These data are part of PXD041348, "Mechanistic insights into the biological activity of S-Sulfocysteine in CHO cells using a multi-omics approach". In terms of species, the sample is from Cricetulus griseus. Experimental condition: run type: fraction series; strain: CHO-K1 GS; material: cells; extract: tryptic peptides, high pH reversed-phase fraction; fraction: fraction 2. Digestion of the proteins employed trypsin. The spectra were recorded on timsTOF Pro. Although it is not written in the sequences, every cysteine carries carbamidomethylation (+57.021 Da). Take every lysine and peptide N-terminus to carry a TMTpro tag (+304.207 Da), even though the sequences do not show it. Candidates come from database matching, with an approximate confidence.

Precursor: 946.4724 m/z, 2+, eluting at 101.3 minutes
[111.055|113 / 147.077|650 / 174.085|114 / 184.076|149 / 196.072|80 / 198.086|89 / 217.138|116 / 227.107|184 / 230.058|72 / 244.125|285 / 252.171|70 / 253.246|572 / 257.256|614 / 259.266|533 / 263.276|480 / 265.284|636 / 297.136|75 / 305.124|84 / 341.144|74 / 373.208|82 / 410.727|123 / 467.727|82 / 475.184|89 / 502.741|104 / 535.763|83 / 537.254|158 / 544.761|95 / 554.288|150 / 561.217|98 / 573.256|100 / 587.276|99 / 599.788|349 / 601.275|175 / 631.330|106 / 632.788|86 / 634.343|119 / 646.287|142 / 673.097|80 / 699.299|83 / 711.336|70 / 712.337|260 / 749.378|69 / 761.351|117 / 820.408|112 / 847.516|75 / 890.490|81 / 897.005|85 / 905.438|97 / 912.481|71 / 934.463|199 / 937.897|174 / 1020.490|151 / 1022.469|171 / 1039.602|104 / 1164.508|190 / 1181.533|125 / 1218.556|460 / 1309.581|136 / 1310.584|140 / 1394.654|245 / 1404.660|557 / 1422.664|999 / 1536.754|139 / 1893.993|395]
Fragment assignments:
* 147.077 = y1
* 244.125 = y2
* 634.343 = b3
* 749.378 = b4
* 820.408 = b5
* 934.463 = b6
* 1181.533 = b8
* 1309.581 = b9
* 1422.664 = b10
* 227.107 = y2-NH3
* 1164.508 = b8-NH3
* 1404.660 = b10-H2O
* 1310.584 = b9 13C
Possible sequences:
1) NTNDANSCQIIIPQ [99%]
Mods: only the fixed ones
Theoretical neutral mass: 1890.9430 Da
Mass error: -6.7 ppm
Cleavages seen: 9 of 13
Measured neutral mass: 1890.930 Da
Specificity: one end was not made by the enzyme